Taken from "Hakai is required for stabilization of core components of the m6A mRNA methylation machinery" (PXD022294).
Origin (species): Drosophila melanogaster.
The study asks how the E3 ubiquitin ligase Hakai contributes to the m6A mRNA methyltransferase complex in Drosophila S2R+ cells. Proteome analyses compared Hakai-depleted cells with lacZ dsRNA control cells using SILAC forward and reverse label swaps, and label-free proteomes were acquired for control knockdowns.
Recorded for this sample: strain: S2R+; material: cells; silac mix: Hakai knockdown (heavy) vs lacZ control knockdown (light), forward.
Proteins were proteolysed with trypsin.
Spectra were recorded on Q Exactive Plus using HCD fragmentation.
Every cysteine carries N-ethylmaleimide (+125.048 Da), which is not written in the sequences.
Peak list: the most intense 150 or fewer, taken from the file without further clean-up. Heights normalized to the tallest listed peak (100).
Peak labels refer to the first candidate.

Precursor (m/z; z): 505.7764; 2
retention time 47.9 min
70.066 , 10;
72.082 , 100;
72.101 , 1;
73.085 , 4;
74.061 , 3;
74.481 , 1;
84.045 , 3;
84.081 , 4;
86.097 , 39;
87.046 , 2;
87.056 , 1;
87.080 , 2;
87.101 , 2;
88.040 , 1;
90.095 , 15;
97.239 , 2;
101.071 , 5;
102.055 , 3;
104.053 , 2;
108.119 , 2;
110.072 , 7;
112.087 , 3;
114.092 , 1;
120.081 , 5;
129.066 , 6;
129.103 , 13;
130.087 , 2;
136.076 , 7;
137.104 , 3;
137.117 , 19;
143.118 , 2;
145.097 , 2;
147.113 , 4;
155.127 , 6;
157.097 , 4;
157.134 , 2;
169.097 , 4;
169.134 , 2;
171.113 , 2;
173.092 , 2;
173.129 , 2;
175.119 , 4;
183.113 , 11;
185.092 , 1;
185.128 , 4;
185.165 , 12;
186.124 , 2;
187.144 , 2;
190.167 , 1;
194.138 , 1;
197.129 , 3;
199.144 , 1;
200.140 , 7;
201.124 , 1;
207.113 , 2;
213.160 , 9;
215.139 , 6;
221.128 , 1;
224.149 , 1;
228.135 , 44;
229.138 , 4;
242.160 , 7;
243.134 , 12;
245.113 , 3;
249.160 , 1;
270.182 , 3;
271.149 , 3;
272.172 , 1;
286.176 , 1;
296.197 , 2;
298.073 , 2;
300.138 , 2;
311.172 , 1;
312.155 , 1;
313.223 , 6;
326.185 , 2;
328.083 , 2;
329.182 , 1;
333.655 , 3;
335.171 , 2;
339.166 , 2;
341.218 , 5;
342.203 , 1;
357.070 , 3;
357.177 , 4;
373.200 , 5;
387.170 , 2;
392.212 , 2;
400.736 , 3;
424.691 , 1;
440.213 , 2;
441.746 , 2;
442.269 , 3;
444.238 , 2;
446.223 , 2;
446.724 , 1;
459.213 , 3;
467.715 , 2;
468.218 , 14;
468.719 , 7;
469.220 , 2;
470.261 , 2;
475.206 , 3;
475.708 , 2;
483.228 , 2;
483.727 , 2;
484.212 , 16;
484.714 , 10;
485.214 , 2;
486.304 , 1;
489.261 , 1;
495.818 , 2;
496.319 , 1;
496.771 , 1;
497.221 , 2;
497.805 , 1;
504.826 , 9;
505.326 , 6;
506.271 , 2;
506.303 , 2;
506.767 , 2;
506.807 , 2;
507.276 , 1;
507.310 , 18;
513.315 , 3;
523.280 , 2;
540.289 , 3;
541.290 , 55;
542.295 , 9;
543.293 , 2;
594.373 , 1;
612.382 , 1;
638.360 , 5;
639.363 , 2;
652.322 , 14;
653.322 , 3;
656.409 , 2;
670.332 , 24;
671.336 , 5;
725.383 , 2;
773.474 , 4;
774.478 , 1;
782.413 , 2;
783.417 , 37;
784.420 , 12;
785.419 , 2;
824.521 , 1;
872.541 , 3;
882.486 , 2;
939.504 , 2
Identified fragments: Imm-P at 70.066; Imm-V at 72.082; Imm-V iso1 at 73.085; Imm-E-H2O at 84.045; Imm-L/I at 86.097; a2 at 101.071; Imm-E at 102.055; Imm-M at 104.053; b2 at 129.066; GV-CO internal at 129.103; y1-H2O at 137.117; y1 at 155.127; GV internal at 157.097; PA internal at 169.097; VL-CO internal at 185.165; a3 at 200.140; VL internal at 213.160; LE-CO internal at 215.139; y2-H2O at 224.149; b3 at 228.135; b3 iso1 at 229.138; y2 at 242.160; LE internal at 243.134; GVL internal at 270.182; y5++ at 271.149; PAM internal at 300.138; a4 at 313.223; b4 at 341.218; VLE internal at 342.203; y3 at 373.200; PAMS internal at 387.170; y7++ at 392.212; y8++ at 441.746; a5 at 442.269; y4 at 444.238; b5 at 470.261; precursor-H2O++ at 496.771; y5-H2O at 523.280; y5 at 541.290; y5 iso1 at 542.295; y6-H2O at 652.322; y6-H2O iso1 at 653.322; y6 at 670.332; y6 iso1 at 671.336; y7 at 783.417; y7 iso1 at 784.420; y7 iso2 at 785.419; y8 at 882.486; y9 at 939.504
Best candidate: AGVLEPAMSK[Label:13C(6)15N(2)] (99%)
Modified residues: a heavy SILAC label on K10
Precursor error: +2.5 ppm
Matched intensity: 63%
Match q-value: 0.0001
Protein match: T-complex protein 1 subunit alpha (CCT1, P12613)
Protein positions: 504-513
Organism: Drosophila melanogaster
Neutral mass: 1009.538 Da
Stretches of unproven order: none